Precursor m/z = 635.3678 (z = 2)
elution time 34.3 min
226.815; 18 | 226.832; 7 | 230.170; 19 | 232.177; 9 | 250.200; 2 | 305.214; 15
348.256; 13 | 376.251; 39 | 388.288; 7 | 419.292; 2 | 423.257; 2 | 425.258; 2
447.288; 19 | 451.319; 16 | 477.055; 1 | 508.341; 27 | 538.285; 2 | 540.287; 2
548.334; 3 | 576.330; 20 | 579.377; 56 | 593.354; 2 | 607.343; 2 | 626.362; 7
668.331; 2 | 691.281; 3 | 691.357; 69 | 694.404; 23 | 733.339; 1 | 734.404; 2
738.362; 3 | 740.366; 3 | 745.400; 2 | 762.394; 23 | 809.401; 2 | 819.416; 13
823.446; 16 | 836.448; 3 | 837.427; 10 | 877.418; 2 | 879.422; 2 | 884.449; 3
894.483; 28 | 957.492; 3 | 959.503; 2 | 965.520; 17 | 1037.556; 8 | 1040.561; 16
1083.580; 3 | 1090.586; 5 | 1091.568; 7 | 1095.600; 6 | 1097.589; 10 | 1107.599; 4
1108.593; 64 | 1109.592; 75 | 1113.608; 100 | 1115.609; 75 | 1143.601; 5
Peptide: (+304.21)-AAEDAGK(+304.21)
Probability correct: 99%
Could also be: none found
Modifications: a TMTpro tag on the N-terminus and a TMTpro tag on K7 | Matched intensity: 43% | From protein: Methyl-accepting chemotaxis protein (mcpA, Q6MJE7) | Species: Bdellovibrio bacteriovorus | Stretches of unproven order: none
Explained peaks: 305.21 = intact tag | 348.26 = a1 | 376.25 = b1 | 419.29 = a2 | 447.29 = b2 | 451.32 = y1 | 508.34 = y2 | 548.33 = a3 | 576.33 = b3 | 579.38 = y3 | 626.36 = p-H2O++ | 691.36 = b4 | 694.40 = y4 | 734.40 = a5 | 762.39 = b5 | 819.42 = b6 | 823.45 = y5 | 894.48 = y6

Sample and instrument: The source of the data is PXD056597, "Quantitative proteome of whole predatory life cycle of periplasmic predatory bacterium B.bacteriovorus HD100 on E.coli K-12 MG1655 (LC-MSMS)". The sample derives from Bdellovibrio bacteriovorus HD100. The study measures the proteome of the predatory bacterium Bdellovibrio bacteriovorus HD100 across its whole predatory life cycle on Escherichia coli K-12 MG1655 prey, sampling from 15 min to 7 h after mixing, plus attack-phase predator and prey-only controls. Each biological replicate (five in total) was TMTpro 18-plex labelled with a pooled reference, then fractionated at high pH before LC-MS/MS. Conditions of this sample: strain: HD100 and K-12 MG1655; material: cell pellet; genotype: wild type; medium: Ca/HEPES buffer. Proteins were subjected to digestion with trypsin. The instrument used was Orbitrap Fusion Lumos.